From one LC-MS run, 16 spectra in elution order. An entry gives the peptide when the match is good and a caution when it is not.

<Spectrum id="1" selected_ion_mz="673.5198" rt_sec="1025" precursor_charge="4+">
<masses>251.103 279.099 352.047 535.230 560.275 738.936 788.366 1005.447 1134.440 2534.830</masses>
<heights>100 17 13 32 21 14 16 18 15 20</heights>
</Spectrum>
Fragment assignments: 535.230 -> y4, 1005.447 -> y8, 279.099 -> b2, 251.103 -> a2
Ranked matches:
* DYYMHC[Carbamidomethyl]DNNTDEKDQNLNNC[Carbamidomethyl]K (possible)

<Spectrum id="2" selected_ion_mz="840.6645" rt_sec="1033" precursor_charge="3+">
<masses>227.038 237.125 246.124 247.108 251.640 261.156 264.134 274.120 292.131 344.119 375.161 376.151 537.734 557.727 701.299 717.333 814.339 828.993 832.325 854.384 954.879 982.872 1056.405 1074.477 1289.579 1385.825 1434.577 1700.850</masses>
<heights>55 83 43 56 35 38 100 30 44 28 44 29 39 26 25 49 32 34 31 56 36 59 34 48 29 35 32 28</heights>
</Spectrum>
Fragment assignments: 261.156 -> y2, 717.333 -> y6, 854.384 -> y7, 1074.477 -> y9, 537.734 -> y9++, 832.325 -> y14++, 982.872 -> y17++, 292.131 -> b2, 274.120 -> b2-H2O, 375.161 -> b3-H2O, 376.151 -> b3-NH3, 264.134 -> a2
Ranked matches:
* QYTYGDEDDMNNGYHNNNNNK (probable)
Error: +1.5 ppm
Share of listed intensity explained: 48%

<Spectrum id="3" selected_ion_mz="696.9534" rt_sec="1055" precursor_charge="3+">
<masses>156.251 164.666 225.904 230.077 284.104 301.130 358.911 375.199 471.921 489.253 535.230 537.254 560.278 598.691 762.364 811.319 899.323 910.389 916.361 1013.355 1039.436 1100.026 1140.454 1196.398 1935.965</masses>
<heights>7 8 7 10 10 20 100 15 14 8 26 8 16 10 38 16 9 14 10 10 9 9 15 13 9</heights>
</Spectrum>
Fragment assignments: 375.199 -> y3, 535.230 -> y4, 762.364 -> y6, 230.077 -> b2, 1013.355 -> b8, 1196.398 -> b10-H2O
Ranked matches:
* DNHNQC[Carbamidomethyl]EDNSINIC[Carbamidomethyl]NNK (probable)
Error: -0.1 ppm
Share of listed intensity explained: 27%

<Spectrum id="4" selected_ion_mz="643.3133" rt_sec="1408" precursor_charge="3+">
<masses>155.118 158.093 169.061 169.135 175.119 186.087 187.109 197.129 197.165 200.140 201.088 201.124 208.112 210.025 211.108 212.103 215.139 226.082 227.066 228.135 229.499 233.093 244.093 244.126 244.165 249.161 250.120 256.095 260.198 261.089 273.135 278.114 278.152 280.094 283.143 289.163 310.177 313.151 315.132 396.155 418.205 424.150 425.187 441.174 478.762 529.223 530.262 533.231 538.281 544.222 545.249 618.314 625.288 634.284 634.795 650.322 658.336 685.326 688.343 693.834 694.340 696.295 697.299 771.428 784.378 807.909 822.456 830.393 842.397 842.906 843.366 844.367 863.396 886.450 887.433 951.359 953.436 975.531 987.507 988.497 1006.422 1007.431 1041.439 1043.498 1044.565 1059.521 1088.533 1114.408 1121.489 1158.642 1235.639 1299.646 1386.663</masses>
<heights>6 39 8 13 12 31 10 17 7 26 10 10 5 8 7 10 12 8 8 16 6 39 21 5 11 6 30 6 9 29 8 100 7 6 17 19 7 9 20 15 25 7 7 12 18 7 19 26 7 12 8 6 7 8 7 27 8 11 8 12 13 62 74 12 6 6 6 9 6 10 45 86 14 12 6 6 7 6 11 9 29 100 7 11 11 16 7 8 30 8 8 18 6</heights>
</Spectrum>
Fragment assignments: 545.249 -> y4, 658.336 -> y5, 771.428 -> y6, 886.450 -> y7, 987.507 -> y8, 1088.533 -> y9, 1299.646 -> y11, 650.322 -> y11++, 1386.663 -> y12, 693.834 -> y12++, 186.087 -> b2, 315.132 -> b3, 1235.639 -> y11-CH4SO, 685.326 -> y12-NH3++, 863.396 -> y15-NH3++, 169.061 -> b2-NH3, 158.093 -> a2, 694.340 -> y12++ iso1
Ranked matches:
* NAENISPNTTDLIM[Oxidation]NHK (confident)
Error: +3.9 ppm
Share of listed intensity explained: 17%
Probably co-isolated: YNYFYDENR, charge 2, m/z 642.27; its peaks: 175.119 -> y1, 278.114 -> b2, 289.163 -> y2, 418.205 -> y3, 441.174 -> b3, 533.231 -> y4, 696.295 -> y5, 843.366 -> y6, 1006.422 -> y7

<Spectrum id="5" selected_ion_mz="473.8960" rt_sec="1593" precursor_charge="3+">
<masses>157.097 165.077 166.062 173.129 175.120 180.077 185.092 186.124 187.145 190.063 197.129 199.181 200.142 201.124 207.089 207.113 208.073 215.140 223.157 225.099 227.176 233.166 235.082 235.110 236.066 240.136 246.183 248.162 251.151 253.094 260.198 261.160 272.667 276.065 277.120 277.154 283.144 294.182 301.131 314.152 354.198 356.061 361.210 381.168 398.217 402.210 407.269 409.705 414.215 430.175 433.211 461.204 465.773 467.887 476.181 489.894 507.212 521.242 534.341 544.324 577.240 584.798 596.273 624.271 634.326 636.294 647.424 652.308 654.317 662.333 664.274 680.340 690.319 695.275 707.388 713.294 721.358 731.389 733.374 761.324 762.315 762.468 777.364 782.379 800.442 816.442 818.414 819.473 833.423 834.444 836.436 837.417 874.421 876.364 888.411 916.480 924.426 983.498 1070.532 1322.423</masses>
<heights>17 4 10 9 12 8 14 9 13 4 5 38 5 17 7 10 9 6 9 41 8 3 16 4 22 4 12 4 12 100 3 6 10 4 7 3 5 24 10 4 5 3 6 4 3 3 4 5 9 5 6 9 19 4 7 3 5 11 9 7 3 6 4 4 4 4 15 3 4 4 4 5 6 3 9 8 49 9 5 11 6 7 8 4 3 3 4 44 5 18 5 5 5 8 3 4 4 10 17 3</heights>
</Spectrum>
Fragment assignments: 294.182 -> y2, 407.269 -> y3, 544.324 -> y4, 272.667 -> y4++, 707.388 -> y5, 354.198 -> y5++, 836.436 -> y6, 983.498 -> y7, 1070.532 -> y8, 253.094 -> b2, 713.294 -> b6, 876.364 -> b7, 507.212 -> b8++, 277.154 -> y2-NH3, 818.414 -> y6-H2O, 235.082 -> b2-H2O, 695.275 -> b6-H2O, 225.099 -> a2, 467.887 -> precursor-H2O+++, 398.217 -> HIF internal, 414.215 -> YHI internal, 430.175 -> EYH internal, 461.204 -> PSFE internal, 577.240 -> FEYH internal, 624.271 -> PSFEY internal, 761.324 -> PSFEYH internal
Ranked matches:
* DHPSFEYHIFK (confident)
Error: +3.0 ppm
Share of listed intensity explained: 34%

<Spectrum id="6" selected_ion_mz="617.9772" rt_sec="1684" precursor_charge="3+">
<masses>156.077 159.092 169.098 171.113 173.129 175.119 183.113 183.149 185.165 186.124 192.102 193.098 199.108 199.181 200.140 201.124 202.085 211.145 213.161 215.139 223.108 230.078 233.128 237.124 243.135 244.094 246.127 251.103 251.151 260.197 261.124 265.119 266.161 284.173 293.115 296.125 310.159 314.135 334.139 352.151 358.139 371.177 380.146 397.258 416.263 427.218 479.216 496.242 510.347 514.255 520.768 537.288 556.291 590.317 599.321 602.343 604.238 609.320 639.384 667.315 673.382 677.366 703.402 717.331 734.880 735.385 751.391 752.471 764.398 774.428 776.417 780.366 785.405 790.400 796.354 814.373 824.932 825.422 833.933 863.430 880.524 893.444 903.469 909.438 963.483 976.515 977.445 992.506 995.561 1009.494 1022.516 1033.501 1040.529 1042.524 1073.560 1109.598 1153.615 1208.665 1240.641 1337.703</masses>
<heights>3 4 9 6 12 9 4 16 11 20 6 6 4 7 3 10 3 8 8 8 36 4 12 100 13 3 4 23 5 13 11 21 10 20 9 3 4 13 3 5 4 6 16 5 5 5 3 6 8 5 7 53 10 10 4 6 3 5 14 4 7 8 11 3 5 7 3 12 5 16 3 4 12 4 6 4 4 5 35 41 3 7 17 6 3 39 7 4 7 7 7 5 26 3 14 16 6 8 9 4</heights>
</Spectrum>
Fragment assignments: 284.173 -> y2, 397.258 -> y3, 510.347 -> y4, 639.384 -> y5, 752.471 -> y6, 880.524 -> y7, 995.561 -> y8, 1109.598 -> y9, 1208.665 -> y10, 1337.703 -> y11, 265.119 -> b2, 352.151 -> b3, 266.161 -> y2-H2O, 785.405 -> y13-H2O++, 334.139 -> b3-H2O, 237.124 -> a2, 358.139 -> NDQ internal, 380.146 -> SYE internal, 479.216 -> SYEV internal
Ranked matches:
* TYSYEVNDQIELIHK (confident)
Error: +2.5 ppm
Share of listed intensity explained: 26%
Probably co-isolated: GKPTDLSIHETAWGLAR, charge 3, m/z 618.00; its peaks: 175.119 -> y1, 186.124 -> b2, 416.263 -> y4, 602.343 -> y5, 673.382 -> y6, 774.428 -> y7, 903.469 -> y8, 1040.529 -> y9, 1153.615 -> y10, 1240.641 -> y11

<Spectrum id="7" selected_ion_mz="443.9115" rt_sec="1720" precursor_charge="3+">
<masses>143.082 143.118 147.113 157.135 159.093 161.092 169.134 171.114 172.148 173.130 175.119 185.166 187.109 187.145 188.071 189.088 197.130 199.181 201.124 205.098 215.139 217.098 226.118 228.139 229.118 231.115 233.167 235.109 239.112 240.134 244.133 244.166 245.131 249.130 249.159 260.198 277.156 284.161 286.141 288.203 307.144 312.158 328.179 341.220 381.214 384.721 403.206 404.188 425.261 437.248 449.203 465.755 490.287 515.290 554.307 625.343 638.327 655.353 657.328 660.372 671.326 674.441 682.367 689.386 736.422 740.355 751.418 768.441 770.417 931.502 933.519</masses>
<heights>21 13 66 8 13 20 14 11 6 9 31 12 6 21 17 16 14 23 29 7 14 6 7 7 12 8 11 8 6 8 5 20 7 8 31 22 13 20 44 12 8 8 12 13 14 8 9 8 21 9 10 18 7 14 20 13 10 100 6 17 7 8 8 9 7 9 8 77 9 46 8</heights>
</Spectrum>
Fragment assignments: 175.119 -> y1, 288.203 -> y2, 425.261 -> y3, 554.307 -> y4, 655.353 -> y5, 328.179 -> y5++, 768.441 -> y6, 384.721 -> y6++, 931.502 -> y7, 171.114 -> b2, 286.141 -> b3, 638.327 -> y5-NH3, 751.418 -> y6-NH3, 381.214 -> b4-H2O, 143.118 -> a2, 449.203 -> GDLY internal
Ranked matches:
* IGDLYITEHLR (confident)
Error: +2.9 ppm
Share of listed intensity explained: 38%

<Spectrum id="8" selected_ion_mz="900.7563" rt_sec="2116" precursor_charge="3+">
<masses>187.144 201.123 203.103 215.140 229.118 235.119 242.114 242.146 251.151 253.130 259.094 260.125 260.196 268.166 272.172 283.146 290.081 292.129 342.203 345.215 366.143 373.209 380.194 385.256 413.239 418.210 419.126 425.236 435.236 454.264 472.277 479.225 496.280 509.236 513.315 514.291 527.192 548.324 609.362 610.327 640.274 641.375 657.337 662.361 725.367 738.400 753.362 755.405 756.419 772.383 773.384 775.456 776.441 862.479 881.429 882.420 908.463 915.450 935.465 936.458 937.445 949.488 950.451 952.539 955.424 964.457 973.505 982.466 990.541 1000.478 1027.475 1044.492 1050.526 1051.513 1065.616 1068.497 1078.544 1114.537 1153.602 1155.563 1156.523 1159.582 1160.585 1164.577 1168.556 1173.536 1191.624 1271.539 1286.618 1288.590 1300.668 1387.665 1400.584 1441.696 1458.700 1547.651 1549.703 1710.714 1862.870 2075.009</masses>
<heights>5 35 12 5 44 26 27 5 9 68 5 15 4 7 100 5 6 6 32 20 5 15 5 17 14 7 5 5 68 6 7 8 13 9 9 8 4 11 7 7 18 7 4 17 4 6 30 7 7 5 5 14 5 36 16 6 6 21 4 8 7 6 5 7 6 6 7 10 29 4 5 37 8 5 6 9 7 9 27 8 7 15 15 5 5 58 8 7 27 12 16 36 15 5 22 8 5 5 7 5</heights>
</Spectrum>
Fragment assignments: 435.236 -> y3, 548.324 -> y4, 662.361 -> y5, 862.479 -> y7, 990.541 -> y8, 1153.602 -> y9, 1300.668 -> y10, 251.151 -> b2, 380.194 -> b3, 509.236 -> b4, 640.274 -> b5, 753.362 -> b6, 982.466 -> b8, 1271.539 -> b10, 1400.584 -> b11, 1547.651 -> b12, 1710.714 -> b13, 418.210 -> y3-NH3, 973.505 -> y8-NH3, 964.457 -> b8-H2O, 1173.536 -> b19-NH3++, 725.367 -> a6, 419.126 -> C[Carbamidomethyl]EE internal, 527.192 -> HEEM internal
Ranked matches:
* IHEEMIQTC[Carbamidomethyl]EEFYQSLNIPYR (confident)
Error: +4.1 ppm
Share of listed intensity explained: 30%

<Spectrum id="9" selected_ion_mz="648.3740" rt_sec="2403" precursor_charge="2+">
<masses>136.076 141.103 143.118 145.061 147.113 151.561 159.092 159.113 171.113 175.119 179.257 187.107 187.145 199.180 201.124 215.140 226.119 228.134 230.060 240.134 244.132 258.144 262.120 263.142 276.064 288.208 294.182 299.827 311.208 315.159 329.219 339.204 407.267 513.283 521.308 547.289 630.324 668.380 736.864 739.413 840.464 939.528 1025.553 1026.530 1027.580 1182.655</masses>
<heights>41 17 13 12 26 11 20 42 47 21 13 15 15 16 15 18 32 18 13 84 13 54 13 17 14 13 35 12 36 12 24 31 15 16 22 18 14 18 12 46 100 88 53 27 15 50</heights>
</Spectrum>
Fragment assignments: 147.113 -> y1, 294.182 -> y2, 407.267 -> y3, 521.308 -> y4, 668.380 -> y5, 739.413 -> y6, 840.464 -> y7, 939.528 -> y8, 1182.655 -> y11, 171.113 -> b2, 258.144 -> b3, 240.134 -> b3-H2O, 339.204 -> b4-H2O, 143.118 -> a2, 145.061 -> GS internal, 159.113 -> SV-CO internal, 187.107 -> SV internal, 201.124 -> VT internal, 226.119 -> GSV-H2O internal, 228.134 -> NI internal, 244.132 -> GSV internal, 262.120 -> FN internal
Ranked matches:
* IGSVVTAFNIFK (confident)
Error: +3.8 ppm
Share of listed intensity explained: 63%

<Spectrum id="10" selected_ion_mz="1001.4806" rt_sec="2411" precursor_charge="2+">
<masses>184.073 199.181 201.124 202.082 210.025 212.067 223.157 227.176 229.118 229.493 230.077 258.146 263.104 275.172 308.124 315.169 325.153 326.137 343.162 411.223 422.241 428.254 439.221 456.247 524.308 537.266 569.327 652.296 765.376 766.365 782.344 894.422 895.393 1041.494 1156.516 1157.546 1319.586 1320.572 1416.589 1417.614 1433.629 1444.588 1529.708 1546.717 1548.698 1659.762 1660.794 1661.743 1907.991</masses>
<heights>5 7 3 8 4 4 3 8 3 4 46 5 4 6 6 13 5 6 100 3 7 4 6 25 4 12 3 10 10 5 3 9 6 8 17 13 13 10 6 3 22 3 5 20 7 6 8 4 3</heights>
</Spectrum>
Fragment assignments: 275.172 -> y2, 422.241 -> y3, 537.266 -> y4, 652.296 -> y5, 765.376 -> y6, 894.422 -> y7, 1041.494 -> y8, 1156.516 -> y9, 1319.586 -> y10, 1433.629 -> y11, 1546.717 -> y12, 230.077 -> b2, 343.162 -> b3, 456.247 -> b4, 569.327 -> b5, 258.146 -> y2-NH3, 1416.589 -> y11-NH3, 212.067 -> b2-H2O, 325.153 -> b3-H2O, 326.137 -> b3-NH3, 439.221 -> b4-NH3, 202.082 -> a2, 315.169 -> a3, 428.254 -> a4, 199.181 -> LL-CO internal, 201.124 -> DL-CO internal, 227.176 -> LL internal, 229.118 -> DL internal, 263.104 -> DF internal
Ranked matches:
* NDLLLNYDFELDDFQK (confident)
Error: +4.9 ppm
Share of listed intensity explained: 79%

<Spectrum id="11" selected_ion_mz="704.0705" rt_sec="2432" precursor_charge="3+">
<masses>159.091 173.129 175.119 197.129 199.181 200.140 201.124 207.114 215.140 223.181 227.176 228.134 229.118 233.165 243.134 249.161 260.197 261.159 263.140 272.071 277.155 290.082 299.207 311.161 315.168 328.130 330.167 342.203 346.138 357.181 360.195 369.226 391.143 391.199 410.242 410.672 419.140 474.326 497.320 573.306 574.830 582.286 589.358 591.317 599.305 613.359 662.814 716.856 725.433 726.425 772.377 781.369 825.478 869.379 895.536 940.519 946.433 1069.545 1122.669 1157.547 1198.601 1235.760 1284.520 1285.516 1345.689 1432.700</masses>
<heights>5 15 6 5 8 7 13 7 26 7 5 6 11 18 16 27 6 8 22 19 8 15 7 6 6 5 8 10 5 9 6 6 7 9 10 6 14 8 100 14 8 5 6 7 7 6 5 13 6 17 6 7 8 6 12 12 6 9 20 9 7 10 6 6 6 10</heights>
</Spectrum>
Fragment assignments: 497.320 -> y4, 249.161 -> y4++, 725.433 -> y6, 895.536 -> y8, 1122.669 -> y11, 1235.760 -> y12, 243.134 -> b2, 599.305 -> b5, 582.286 -> b5-NH3, 215.140 -> a2, 228.134 -> LGG internal, 342.203 -> DLI internal, 391.199 -> YLGG internal
Ranked matches:
* LEQDLIYLGGLGIIDPPRK (probable)
Error: +3.0 ppm
Share of listed intensity explained: 35%
Probably co-isolated: EC[Carbamidomethyl]FIESFEEDVHDTILK, charge 3, m/z 704.33; its peaks: 260.197 -> y2, 290.082 -> b2, 474.326 -> y4, 589.358 -> y5, 1198.601 -> y10, 1432.700 -> y12

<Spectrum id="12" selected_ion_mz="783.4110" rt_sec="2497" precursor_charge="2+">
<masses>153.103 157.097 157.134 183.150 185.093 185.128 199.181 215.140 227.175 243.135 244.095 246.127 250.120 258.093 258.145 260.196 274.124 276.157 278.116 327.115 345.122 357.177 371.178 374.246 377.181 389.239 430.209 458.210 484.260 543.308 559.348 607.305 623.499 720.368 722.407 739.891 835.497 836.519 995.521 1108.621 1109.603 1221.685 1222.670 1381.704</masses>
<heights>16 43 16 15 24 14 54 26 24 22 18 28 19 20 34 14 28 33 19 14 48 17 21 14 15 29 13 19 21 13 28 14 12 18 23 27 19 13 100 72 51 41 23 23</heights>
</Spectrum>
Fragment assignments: 276.157 -> y2, 389.239 -> y3, 559.348 -> y5, 722.407 -> y6, 835.497 -> y7, 995.521 -> y8, 1108.621 -> y9, 1221.685 -> y10, 1381.704 -> y11, 739.891 -> y12++, 185.093 -> b2, 345.122 -> b3, 458.210 -> b4, 258.145 -> y2-H2O, 327.115 -> b3-H2O, 157.097 -> a2, 430.209 -> a4, 199.181 -> LL-CO internal, 215.140 -> IE-CO internal, 227.175 -> LL internal, 243.135 -> IE internal, 246.127 -> C[Carbamidomethyl]L-CO internal, 258.093 -> PC[Carbamidomethyl] internal, 274.124 -> C[Carbamidomethyl]L internal, 371.178 -> PC[Carbamidomethyl]L internal, 484.260 -> PC[Carbamidomethyl]LL internal
Ranked matches:
* SPC[Carbamidomethyl]LLC[Carbamidomethyl]LYGLIEK (confident)
Error: +5.2 ppm
Share of listed intensity explained: 72%

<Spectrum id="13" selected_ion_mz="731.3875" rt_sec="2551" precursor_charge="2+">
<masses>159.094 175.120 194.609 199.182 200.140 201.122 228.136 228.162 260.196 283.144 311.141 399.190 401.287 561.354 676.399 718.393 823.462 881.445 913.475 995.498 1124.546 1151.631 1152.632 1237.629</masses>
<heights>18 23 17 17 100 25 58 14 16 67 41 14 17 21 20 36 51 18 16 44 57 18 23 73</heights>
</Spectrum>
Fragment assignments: 260.196 -> y2, 561.354 -> y5, 676.399 -> y6, 823.462 -> y7, 1151.631 -> y10, 311.141 -> b2, 283.144 -> a2, 1152.632 -> y10 iso1
Ranked matches:
* YFTNIFDTLSLK (probable)
Error: +3.6 ppm
Share of listed intensity explained: 32%

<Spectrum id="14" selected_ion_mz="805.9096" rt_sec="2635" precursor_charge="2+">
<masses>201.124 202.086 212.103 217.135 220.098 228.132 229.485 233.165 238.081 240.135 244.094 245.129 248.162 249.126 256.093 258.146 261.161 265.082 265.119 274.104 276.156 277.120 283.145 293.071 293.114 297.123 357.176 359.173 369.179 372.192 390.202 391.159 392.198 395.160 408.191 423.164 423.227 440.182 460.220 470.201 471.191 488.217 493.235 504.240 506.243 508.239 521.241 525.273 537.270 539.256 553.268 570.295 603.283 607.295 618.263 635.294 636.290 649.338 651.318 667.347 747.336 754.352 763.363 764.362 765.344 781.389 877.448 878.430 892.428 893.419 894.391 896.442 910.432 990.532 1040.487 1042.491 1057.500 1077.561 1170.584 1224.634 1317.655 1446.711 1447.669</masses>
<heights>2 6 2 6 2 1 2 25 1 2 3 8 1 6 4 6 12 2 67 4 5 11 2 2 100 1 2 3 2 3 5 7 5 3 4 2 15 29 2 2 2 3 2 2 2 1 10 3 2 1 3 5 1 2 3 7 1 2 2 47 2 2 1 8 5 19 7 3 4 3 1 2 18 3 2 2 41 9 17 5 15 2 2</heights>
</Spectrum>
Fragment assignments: 248.162 -> y2, 408.191 -> y3, 764.362 -> y6, 877.448 -> y7, 990.532 -> y8, 1077.561 -> y9, 1224.634 -> y10, 274.104 -> b3, 747.336 -> y6-NH3, 256.093 -> b3-H2O, 369.179 -> b4-H2O, 603.283 -> b6-H2O, 1446.711 -> b13-H2O, 1447.669 -> b13-NH3
Ranked matches:
* EGSLFSLLENIC[Carbamidomethyl]TK (probable)
Error: +1.5 ppm
Share of listed intensity explained: 9%
Probably co-isolated: YEFLFENPFFEK, charge 2, m/z 805.38; its peaks: 276.156 -> y2, 293.114 -> b2, 423.227 -> y3, 440.182 -> b3, 553.268 -> b4, 570.295 -> y4, 667.347 -> y5, 781.389 -> y6, 910.432 -> y7, 1057.500 -> y8, 1170.584 -> y9, 1317.655 -> y10

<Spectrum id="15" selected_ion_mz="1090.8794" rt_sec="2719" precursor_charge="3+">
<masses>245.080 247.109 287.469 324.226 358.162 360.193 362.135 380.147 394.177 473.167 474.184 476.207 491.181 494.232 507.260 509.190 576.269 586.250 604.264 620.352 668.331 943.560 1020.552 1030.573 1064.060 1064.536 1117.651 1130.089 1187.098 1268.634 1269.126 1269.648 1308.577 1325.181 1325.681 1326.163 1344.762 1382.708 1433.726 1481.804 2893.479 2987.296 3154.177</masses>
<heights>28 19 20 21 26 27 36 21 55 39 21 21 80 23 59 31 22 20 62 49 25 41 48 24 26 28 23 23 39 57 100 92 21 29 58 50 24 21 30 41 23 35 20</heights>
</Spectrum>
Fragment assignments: 394.177 -> y3, 507.260 -> y4, 620.352 -> y5, 943.560 -> y8, 1344.762 -> y12, 1481.804 -> y13, 1020.552 -> y18++, 1064.060 -> y19++, 1187.098 -> y21++, 1268.634 -> y22++, 1325.181 -> y23++, 245.080 -> b2, 509.190 -> b4, 1326.163 -> b23++, 1382.708 -> b24++, 491.181 -> b4-H2O, 604.264 -> b5-H2O, 380.147 -> a3, 1269.126 -> y22++ iso1, 1325.681 -> y23++ iso1
Ranked matches:
* EDYTLLYDMSPINYAHNISSPILIIC[Carbamidomethyl]SK (probable)
Error: +5.4 ppm
Share of listed intensity explained: 59%

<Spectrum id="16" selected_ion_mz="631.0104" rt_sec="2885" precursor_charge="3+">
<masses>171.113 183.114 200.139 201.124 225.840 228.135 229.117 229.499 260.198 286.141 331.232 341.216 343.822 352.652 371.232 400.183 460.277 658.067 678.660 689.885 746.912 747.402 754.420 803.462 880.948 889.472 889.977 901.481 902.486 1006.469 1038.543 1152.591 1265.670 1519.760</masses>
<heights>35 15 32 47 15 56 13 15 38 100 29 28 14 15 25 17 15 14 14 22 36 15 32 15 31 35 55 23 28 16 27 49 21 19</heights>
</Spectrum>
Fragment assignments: 260.198 -> y2, 331.232 -> y3, 460.277 -> y4, 754.420 -> y6, 901.481 -> y7, 1038.543 -> y8, 1152.591 -> y9, 1265.670 -> y10, 689.885 -> y11++, 746.912 -> y12++, 889.472 -> y15++, 171.113 -> b2, 286.141 -> b3, 880.948 -> y15-NH3++, 200.139 -> IN-CO internal, 201.124 -> DI-CO internal, 228.135 -> IN internal, 229.117 -> DI internal, 400.183 -> GDIN internal, 889.977 -> y15++ iso1
Ranked matches:
* LGDINLLNHFFFEALK (confident)
Error: +2.9 ppm
Share of listed intensity explained: 74%

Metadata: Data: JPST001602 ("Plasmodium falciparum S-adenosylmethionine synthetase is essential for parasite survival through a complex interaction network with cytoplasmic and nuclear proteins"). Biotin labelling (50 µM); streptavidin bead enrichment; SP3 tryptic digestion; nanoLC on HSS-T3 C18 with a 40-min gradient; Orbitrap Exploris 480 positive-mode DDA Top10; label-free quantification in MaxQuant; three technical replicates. Proteins were subjected to digestion with trypsin. Peptide fragmentation: HCD.